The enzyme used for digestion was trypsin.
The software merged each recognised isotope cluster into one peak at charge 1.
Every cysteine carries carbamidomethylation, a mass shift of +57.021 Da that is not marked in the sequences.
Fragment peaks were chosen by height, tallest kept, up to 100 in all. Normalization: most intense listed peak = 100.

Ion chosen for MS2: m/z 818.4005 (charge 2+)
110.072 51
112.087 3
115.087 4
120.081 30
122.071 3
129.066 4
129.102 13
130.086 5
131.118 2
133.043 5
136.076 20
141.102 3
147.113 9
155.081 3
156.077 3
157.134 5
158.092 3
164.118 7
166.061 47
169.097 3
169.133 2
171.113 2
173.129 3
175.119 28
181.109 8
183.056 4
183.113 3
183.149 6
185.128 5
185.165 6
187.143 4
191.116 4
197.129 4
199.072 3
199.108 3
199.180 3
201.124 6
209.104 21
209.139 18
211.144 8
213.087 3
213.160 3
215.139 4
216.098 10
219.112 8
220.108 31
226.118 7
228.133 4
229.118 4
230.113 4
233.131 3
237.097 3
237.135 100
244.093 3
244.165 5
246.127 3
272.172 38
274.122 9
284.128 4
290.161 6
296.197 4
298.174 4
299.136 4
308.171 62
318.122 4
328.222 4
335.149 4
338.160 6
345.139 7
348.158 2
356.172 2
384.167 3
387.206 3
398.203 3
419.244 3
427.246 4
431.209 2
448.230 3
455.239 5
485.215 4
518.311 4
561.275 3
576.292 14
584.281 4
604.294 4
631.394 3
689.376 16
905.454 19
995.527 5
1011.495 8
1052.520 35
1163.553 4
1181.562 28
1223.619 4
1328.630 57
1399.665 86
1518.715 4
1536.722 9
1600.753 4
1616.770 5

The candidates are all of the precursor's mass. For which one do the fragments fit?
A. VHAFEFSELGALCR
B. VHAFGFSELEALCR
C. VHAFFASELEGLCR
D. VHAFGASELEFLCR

Option A. Tally of matched b and y ions: 15 for A, 10 for B, 10 for C and 10 for D.

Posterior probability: 99%
Annotation:
  110.072 imm. H
  112.087 imm. R-NH3
  120.081 imm. F
  129.066 int GA
  133.043 imm. C(cam)
  157.134 int AL-CO
  158.092 y1-NH3
  171.113 int LG
  175.119 y1
  181.109 int HA-CO
  185.128 int AL
  191.116 int AF-CO
  209.104 int HA
  209.139 a2
  219.112 int AF
  237.135 b2
  246.127 int LC-CO
  274.122 int LC
  290.161 b3-H2O
  308.171 b3
  318.122 y2-NH3
  335.149 y2
  348.158 int AFE
  356.172 int HAF
  427.246 a4
  431.209 y3-NH3
  448.230 y3
  455.239 b4
  485.215 int HAFE
  576.292 y5
  584.281 b5
  689.376 y6
  905.454 y8
  1052.520 y9
  1163.553 y10-H2O
  1181.562 y10
  1328.630 y11
  1399.665 y12
  1518.715 y13-H2O
  1536.722 y13